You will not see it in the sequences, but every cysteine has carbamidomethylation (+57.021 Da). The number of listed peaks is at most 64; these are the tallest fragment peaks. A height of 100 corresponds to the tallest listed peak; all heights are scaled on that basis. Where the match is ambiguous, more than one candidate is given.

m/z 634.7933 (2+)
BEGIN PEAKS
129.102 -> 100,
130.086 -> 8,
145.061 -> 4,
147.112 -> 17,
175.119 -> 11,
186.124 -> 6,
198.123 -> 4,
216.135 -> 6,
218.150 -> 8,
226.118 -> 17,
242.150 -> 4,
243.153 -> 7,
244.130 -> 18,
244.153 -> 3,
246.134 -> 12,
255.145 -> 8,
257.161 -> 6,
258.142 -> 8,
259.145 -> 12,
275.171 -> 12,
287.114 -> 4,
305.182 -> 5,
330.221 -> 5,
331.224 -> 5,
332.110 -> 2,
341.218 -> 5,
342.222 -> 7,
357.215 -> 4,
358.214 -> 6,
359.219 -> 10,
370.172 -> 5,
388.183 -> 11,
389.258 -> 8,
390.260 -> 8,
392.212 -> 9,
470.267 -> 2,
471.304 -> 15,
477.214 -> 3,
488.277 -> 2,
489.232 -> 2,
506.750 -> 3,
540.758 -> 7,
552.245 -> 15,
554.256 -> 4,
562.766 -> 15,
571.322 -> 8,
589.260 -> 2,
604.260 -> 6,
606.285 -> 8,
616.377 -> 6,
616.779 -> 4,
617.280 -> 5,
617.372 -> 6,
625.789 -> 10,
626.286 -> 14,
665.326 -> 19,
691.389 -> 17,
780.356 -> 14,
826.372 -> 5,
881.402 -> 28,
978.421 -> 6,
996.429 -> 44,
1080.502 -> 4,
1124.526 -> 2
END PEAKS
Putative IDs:
1. GSKDTDICSSAK - firm, 99%
Mods: only the fixed ones; Calculated monoisotopic mass: 1267.5714 Da; Precursor error: +0.5 ppm; Share of listed intensity explained: 61%; From protein: Biorientation of chromosomes in cell division protein 1-like 1 (BOD1L1, Q8NFC6); Protein positions: 1940-1951; Measured neutral mass: 1267.572 Da; Order not shown by the fragments: none
Fragment assignments: 129.102 = y1-H2O | 130.086 = y1-NH3 | 145.061 = b2 | 147.112 = y1 | 198.123 = internal SK-H2O | 216.135 = internal SK | 218.150 = y2 | 244.130 = internal KD | 255.145 = b3-H2O | 305.182 = y3 | 332.110 = internal DTD | 370.172 = b4-H2O | 388.183 = b4 | 392.212 = y4 | 489.232 = b5 | 552.245 = y5 | 554.256 = y10-NH3²⁺ | 562.766 = y10²⁺ | 604.260 = b6 | 606.285 = y11²⁺ | 625.789 = precursor-H2O²⁺ | 626.286 = precursor-NH3²⁺ | 665.326 = y6 | 780.356 = y7 | 881.402 = y8 | 978.421 = y9-H2O | 996.429 = y9 | 1124.526 = y10

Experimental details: Taxonomy: Homo sapiens. Conditions of this sample: material: cell line; strain: PEO4. Proteolytic enzyme: trypsin. How were the ions fragmented? By HCD.